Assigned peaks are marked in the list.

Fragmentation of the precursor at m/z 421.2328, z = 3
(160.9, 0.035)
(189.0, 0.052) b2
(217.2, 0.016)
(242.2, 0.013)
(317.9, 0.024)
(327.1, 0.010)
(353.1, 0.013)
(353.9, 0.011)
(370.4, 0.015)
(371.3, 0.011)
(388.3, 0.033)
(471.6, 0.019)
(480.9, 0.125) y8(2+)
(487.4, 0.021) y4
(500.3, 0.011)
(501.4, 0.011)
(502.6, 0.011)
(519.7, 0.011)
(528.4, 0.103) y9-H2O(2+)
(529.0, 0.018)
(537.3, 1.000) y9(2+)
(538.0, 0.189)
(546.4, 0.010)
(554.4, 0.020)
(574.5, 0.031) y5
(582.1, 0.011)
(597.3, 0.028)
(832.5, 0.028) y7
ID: GMIKEESVQIK
Probability correct: 0.99
Modified residues: none
Theoretical neutral mass: 1260.6748 Da
Explained intensity: 72%
Bonds covered: 5 of 10
Neutral mass: 1260.677 Da
Order not fixed by the main ion series: G1-M2, V8-K11

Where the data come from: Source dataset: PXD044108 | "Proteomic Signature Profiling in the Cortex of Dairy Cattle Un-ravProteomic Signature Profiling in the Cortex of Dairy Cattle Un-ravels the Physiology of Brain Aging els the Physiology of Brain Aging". The biological material was derived from Bos taurus. Proteolysis: trypsin. Recorded with CID fragmentation (instrument: LTQ Orbitrap). Fragment masses are of low resolution, good to about 0.5 m/z.